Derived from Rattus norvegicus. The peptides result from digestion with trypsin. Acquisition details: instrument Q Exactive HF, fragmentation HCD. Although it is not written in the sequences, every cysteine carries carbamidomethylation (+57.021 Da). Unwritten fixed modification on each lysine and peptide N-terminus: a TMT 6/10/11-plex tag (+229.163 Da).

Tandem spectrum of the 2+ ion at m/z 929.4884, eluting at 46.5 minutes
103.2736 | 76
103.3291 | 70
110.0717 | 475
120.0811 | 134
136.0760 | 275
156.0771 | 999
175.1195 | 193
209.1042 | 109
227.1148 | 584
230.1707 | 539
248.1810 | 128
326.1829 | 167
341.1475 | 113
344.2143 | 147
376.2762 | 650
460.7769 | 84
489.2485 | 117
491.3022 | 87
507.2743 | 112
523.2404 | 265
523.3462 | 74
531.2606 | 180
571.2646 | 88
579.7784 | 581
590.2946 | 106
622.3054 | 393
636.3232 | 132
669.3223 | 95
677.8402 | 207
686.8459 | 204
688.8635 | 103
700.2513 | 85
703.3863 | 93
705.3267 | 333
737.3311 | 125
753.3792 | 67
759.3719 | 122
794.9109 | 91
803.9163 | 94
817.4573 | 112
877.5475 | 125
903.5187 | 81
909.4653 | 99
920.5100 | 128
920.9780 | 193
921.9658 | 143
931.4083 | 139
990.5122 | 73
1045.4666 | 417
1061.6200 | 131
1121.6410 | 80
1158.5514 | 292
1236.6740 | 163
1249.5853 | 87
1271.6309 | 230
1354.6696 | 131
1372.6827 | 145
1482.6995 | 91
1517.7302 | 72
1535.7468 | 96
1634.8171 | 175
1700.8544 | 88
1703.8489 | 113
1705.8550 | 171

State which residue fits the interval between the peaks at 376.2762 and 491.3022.
The residue matching the gap of 115.0260 is aspartate (D), residue mass 115.0269.

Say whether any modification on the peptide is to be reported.
Yes, list deamidation on N3.

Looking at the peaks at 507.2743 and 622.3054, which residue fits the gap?
The spacing of 115.0311 matches asparagine (N) with deamidation, whose residue mass is 115.0269.

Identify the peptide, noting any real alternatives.
NYN[Deamidated]DELQFLDK
ID confidence: high
Close rivals: none close

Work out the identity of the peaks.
{"y1": 376.2762, "cleaved tag": 230.1707, "b3": 622.3054, "imm Y": 136.0760, "parent-NH3^2": 920.9780, "y8": 1236.6740, "b1": 344.2143, "imm F": 120.0811, "b4": 737.3311, "b2": 507.2743, "b10": 1482.6995, "y2": 491.3022, "y7": 1121.6410}